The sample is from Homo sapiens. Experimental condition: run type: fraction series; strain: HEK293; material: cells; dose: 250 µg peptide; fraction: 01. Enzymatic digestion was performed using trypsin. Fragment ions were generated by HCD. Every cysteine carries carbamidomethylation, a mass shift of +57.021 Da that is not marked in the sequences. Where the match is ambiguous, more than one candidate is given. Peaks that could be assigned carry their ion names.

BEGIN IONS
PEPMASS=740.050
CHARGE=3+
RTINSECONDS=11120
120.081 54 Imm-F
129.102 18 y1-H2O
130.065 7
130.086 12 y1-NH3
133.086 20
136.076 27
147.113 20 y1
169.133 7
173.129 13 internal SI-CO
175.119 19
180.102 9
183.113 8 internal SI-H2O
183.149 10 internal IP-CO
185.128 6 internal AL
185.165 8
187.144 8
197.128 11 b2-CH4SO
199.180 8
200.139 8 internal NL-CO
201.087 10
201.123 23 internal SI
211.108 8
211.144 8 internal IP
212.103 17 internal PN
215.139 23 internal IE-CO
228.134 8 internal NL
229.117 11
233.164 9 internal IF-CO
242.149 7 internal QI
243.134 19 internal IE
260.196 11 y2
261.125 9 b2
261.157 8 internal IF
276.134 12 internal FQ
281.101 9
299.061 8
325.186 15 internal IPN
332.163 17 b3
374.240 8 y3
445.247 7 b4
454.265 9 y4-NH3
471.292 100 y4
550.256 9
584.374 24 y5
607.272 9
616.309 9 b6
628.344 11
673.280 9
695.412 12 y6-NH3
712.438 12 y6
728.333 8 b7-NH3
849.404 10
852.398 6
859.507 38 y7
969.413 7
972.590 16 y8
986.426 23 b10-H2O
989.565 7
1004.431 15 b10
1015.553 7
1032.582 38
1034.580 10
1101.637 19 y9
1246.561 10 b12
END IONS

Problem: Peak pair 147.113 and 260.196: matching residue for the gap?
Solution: The gap comes to 113.083. The residue that fits is leucine or isoleucine (L/I), residue mass 113.084.

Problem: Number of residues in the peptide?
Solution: Residues: 20.

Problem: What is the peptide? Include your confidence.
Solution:
1. IM[Oxidation]ALGNEDGSIEIFQIPNLK, 0.99